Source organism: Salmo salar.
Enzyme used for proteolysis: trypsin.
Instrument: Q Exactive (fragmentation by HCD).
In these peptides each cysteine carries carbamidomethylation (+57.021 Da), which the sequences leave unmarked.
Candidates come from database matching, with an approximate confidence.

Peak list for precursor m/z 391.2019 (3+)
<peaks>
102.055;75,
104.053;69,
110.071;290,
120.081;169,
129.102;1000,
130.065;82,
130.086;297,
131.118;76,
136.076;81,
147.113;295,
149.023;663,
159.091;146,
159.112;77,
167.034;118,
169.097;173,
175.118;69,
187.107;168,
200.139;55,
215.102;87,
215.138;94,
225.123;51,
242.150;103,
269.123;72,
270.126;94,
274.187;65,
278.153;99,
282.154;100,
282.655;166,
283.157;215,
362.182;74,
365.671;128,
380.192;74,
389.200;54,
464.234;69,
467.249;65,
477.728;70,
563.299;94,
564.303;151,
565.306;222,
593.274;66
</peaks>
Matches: {"AKELHEWMK": "99%"}
PTMs: none | Theoretical neutral mass: 1170.5856 Da | Mass error: -1.4 ppm | Backbone bonds with an ion: 6 of 8 | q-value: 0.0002 | From protein: Fast myotomal muscle troponin-T isoform X1 (LOC100136357, B5DGZ6) | Protein positions: 176-184 | Species: Salmo salar | Residues whose order the peaks leave open: A1-K2, E3-L4
Ions assigned: 102.055 Imm-E, 104.053 Imm-M, 110.071 Imm-H, 129.102 y1-H2O, 130.086 y1-NH3, 147.113 y1, 159.091 Imm-W, 200.139 b2, 278.153 y2, 362.182 int(ELH-H2O), 365.671 y5^2+, 380.192 int(ELH), 464.234 y3, 477.728 y7-H2O^2+, 593.274 y4